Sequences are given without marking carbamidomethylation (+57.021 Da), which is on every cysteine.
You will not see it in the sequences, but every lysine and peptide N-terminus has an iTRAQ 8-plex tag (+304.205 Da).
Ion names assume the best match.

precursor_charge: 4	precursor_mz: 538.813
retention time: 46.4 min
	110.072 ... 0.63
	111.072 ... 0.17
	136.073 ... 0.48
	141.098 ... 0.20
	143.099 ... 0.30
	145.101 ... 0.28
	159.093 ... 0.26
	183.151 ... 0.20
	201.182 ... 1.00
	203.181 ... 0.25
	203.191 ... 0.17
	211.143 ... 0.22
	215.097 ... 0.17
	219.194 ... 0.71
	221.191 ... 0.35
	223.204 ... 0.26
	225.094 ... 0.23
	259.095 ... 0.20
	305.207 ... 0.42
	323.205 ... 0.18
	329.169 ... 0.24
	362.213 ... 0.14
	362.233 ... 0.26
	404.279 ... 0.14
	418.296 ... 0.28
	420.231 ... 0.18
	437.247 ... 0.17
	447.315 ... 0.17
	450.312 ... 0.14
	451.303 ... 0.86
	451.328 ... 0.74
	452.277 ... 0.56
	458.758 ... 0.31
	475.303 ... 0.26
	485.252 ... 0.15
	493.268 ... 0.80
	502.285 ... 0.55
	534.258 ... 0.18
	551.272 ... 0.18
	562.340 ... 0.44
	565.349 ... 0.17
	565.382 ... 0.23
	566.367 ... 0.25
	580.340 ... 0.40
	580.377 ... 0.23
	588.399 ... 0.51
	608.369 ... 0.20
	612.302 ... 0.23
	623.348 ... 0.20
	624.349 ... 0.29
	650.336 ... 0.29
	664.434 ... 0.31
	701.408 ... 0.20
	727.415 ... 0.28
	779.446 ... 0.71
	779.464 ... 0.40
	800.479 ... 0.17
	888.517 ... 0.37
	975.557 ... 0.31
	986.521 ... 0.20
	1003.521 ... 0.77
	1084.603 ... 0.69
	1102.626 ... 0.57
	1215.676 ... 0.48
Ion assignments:
y1 +K: 451.328
y2 +E: 580.377
y3 +F: 727.415
b1 +F: 452.277
b2 +L: 565.349
b3 +V: 664.434
b4 +D: 779.464
b5++ +H: 458.758
b6 +S: 1003.521
b6++: 502.285
b7 +V: 1102.626
b8 +L: 1215.676
b8++: 608.369
y2-H2O: 562.340
y7-H2O++: 566.367
b6-H2O++: 493.268
b7-H2O: 1084.603
a6: 975.557
int(HSVL): 437.247
immonium H: 110.072
whole tag: 305.207
ID: FLVDHSVLPLFEK, near certain
Mods: only the fixed ones | Calculated monoisotopic mass: 2151.2553 Da | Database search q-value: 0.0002 | Measured neutral mass: 2151.223 Da | Stretches of unproven order: P9-L10

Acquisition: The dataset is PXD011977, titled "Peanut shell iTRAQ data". Species: Arachis hypogaea. Sample conditions: run type: fraction series; material: shell; extract: high-pH reversed-phase peptide fraction; itraq channels: mixed treatment conditions. Digest: trypsin. Acquisition instrument: TripleTOF 5600.